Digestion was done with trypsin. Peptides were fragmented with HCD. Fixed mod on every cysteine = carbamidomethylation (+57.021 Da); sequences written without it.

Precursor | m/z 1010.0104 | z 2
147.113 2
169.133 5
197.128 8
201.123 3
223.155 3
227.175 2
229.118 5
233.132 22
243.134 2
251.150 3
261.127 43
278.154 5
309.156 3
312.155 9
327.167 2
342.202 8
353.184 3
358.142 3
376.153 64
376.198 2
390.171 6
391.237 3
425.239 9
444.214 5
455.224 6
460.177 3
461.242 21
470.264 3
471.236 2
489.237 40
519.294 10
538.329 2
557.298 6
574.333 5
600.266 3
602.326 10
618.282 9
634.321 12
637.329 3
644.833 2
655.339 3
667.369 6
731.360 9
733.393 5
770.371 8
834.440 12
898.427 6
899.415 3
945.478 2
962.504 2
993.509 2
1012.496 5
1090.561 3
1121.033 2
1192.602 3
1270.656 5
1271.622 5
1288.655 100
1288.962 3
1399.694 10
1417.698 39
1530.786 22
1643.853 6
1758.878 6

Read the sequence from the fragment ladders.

The precursor, m/z 1010.0104 with charge state 2+, has neutral mass 2018.006 Da.

y ions: C-terminus first, starting mass water plus a proton (19.018):
y1 147.113: +128.095 = K
y2 278.154: +131.041 = M
y3 391.237: +113.083 = L/I
y4 519.294: +128.057 = Q
y5 634.321: +115.027 = D
y6 733.393: +99.072 = V
y7 834.440: +101.047 = T
y8 962.504: +128.064 = Q
y9 1090.561: +128.057 = Q
y11 1288.655: +198.094 = a gap that could be P + T
y12 1417.698: +129.043 = E
y13 1530.786: +113.088 = L/I
y14 1643.853: +113.067 = L/I
y15 1758.878: +115.025 = D
The gap from the last y ion to the whole peptide (MH+) is 260.14, which corresponds to a gap that could be F + L/I, or L/I + M(+15.99), or P + Y

b ions, from the N-terminus, starting at a proton (1.007):
b2 261.127: +260.120 = a gap that could be L/I + M(+15.99), or P + Y
b3 376.153: +115.026 = D
b4 489.237: +113.084 = L/I
b5 602.326: +113.089 = L/I
b6 731.360: +129.034 = E

Partial sequence: <260.120>DLLE<198.094>QQTVDQLMK. Leu and Ile weigh the same, so both are written L.

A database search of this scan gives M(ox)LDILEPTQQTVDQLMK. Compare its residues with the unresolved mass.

M(ox)L accounts for the 260.120 gap (calc. 260.119).
PT accounts for the 198.094 gap (calc. 198.100).
The whole peptide comes to 2018.006 Da, against 2018.006 measured.

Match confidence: near certain
Peak identities: 147.113 (y1), 197.128 (b2-CH4SO), 201.123 (int(TV)), 227.175 (int(IL)), 229.118 (int(LD)), 233.132 (a2), 243.134 (int(LE)), 261.127 (b2), 278.154 (y2), 309.156 (int(PTQ-H2O)), 312.155 (b3-CH4SO), 327.167 (int(PTQ)), 342.202 (int(LDI)), 358.142 (b3-H2O), 376.153 (b3), 391.237 (y3), 425.239 (b4-CH4SO), 455.224 (int(PTQQ)), 461.242 (a4), 489.237 (b4), 519.294 (y4), 602.326 (b5), 634.321 (y5), 644.833 (y11^2+), 655.339 (int(PTQQTV)), 667.369 (b6-CH4SO), 731.360 (b6), 733.393 (y6), 834.440 (y7), 945.478 (y8-NH3), 962.504 (y8), 1090.561 (y9), 1270.656 (y11-H2O), 1271.622 (y11-NH3), 1288.655 (y11), 1399.694 (y12-H2O), 1417.698 (y12), 1530.786 (y13), 1643.853 (y14), 1758.878 (y15)